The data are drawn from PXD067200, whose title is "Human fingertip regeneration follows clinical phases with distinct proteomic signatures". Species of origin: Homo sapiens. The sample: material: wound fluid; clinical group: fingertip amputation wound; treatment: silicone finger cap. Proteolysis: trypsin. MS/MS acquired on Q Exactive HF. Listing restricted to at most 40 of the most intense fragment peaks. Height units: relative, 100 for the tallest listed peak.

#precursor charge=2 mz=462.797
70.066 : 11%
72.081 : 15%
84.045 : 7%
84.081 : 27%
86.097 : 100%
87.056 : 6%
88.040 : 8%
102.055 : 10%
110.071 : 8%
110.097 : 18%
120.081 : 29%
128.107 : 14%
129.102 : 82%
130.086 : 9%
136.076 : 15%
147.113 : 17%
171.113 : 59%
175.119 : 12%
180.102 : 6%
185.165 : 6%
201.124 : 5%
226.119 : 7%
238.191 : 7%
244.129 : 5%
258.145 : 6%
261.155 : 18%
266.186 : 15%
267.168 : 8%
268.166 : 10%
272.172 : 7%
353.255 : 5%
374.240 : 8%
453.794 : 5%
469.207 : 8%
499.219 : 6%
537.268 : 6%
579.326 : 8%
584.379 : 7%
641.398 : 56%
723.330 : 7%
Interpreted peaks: imm. P at 70.07; imm. K-NH3 at 84.08; imm. L/I at 86.10; imm. N at 87.06; a1 at 128.11; y1-H2O at 129.10; y1-NH3 at 130.09; y1 at 147.11; y2-NH3 at 244.13; y2 at 261.16; b2-H2O at 266.19; b2-NH3 at 267.17; int(GPL) at 268.17; y3 at 374.24; precursor-H2O++ at 453.79; y5 at 584.38; y6 at 641.40
Candidates:
- (ac)-LKGPLLNK (65%)
- LK(ac)GPLLNK (25%)
The fragments leave the site open.
Precursor neutral mass: 923.579 Da